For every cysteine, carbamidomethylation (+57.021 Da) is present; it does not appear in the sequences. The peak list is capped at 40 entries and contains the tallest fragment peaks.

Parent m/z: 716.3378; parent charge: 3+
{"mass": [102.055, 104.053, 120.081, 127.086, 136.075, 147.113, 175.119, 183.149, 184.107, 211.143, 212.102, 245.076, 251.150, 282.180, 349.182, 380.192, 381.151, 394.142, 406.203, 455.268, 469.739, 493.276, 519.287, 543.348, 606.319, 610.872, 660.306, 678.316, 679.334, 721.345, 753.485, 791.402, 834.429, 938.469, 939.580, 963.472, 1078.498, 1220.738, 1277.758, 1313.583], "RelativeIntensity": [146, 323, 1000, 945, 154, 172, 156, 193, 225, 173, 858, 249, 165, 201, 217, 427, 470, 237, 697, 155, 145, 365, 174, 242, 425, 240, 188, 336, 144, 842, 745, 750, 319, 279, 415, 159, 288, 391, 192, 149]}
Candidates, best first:
1) [Carbamyl]-EHAPSIIFMDEIDSIGSSR (confident)
PTMs: carbamylation on the N-terminus
Elemental formula: C91H143N25O33S
Taxon: Homo sapiens
Order not fixed by the main ion series: E1-A3, P4-I6
Peak annotations: 102.055 imm(E), 104.053 imm(M), 120.081 imm(F), 175.119 y1, 245.076 int(DE), 349.182 y3, 381.151 b3, 394.142 int(FMD), 406.203 y4, 469.739 b8²⁺, 519.287 y5, 606.319 y6, 660.306 b6-H2O, 678.316 b6, 721.345 y7, 791.402 b7, 834.429 y8, 938.469 b8, 963.472 y9, 1078.498 y10, 1313.583 b11

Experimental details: The sample under study is from Homo sapiens. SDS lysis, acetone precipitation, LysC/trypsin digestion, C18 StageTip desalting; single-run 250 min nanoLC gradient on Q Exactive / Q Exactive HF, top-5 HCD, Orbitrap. Protease used: trypsin. Ions fragmented via HCD.